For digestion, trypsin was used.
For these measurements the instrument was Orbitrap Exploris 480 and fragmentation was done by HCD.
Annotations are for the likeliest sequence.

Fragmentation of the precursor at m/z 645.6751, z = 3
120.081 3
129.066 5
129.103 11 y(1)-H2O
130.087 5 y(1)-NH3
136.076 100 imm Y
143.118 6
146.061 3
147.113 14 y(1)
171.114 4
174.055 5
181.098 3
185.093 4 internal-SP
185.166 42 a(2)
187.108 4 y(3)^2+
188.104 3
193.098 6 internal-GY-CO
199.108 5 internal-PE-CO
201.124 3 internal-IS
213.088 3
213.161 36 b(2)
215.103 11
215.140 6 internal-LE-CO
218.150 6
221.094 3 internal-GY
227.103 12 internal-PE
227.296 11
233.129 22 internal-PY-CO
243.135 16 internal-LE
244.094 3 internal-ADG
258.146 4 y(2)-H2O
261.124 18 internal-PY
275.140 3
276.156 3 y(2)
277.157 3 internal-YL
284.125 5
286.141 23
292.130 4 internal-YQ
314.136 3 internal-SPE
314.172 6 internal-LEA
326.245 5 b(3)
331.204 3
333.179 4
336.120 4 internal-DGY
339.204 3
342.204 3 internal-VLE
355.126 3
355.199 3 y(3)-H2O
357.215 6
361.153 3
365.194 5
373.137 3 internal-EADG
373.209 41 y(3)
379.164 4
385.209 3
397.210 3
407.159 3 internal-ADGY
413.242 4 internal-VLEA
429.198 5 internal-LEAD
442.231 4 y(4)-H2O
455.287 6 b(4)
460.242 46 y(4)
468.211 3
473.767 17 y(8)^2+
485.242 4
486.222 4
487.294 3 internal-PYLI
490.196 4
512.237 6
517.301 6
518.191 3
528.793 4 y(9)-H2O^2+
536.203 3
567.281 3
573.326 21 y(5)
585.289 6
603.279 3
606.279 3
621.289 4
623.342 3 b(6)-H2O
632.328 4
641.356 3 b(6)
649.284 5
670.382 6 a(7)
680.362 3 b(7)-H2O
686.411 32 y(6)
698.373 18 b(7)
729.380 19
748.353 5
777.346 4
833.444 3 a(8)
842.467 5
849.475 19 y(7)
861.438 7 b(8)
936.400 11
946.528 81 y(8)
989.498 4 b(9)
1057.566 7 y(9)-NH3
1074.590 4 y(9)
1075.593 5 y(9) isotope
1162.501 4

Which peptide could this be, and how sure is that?
IVLEADGYQPYLISPEK (99%)

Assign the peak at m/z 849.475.
Ion y(7) is the peak at m/z 849.475: the last 7 residues (YLISPEK), charge 1+.

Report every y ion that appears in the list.
y1, y2, y3, y4, y5, y6, y7, y8 and y9.

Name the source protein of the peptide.
Dynamin-2B (DRP2B, Q9LQ55), residues 392 to 408 (not unique: other genes encoding it, 3).